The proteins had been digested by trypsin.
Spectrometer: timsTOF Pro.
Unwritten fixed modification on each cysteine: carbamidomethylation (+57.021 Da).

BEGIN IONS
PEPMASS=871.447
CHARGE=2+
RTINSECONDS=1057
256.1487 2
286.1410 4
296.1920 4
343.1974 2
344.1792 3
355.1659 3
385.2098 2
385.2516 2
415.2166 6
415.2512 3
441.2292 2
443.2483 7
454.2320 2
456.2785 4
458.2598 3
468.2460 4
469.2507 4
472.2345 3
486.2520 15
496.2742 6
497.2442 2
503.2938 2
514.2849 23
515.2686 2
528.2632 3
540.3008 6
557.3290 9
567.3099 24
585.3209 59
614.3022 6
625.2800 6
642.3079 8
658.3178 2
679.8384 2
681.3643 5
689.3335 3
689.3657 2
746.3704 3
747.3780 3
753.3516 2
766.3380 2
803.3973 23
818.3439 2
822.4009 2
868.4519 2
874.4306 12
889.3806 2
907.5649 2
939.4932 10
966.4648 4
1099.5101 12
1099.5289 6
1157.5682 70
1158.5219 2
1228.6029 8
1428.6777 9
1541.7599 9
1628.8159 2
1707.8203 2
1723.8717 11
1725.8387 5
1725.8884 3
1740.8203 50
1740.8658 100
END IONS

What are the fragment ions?
| m/z | ion |
|---|---|
| 296.1920 | b3-H2O |
| 344.1792 | int. TLE |
| 385.2098 | int. LEAA |
| 415.2166 | int. TLEA |
| 415.2512 | a4 |
| 443.2483 | b4 |
| 496.2742 | b5-H2O |
| 503.2938 | y4 |
| 514.2849 | b5 |
| 557.3290 | a6 |
| 567.3099 | b6-H2O |
| 585.3209 | b6 |
| 689.3657 | y6 |
| 746.3704 | y7 |
| 803.3973 | y8 |
| 868.4519 | b8 |
| 874.4306 | y9 |
| 939.4932 | b9 |
| 1157.5682 | y11 |
| 1228.6029 | y12 |
| 1428.6777 | y14 |
| 1541.7599 | y15 |

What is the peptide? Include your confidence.
VTLEAAPWAGGGEQVTR
Assignment confidence: firm
Likely co-fragmented peptide: VGEIENPIACYGAGYK/2 at m/z 870.91, with b3 286.1410, b5 528.2632, b6 642.3079, y6 658.3178, y7 818.3439, y8 889.3806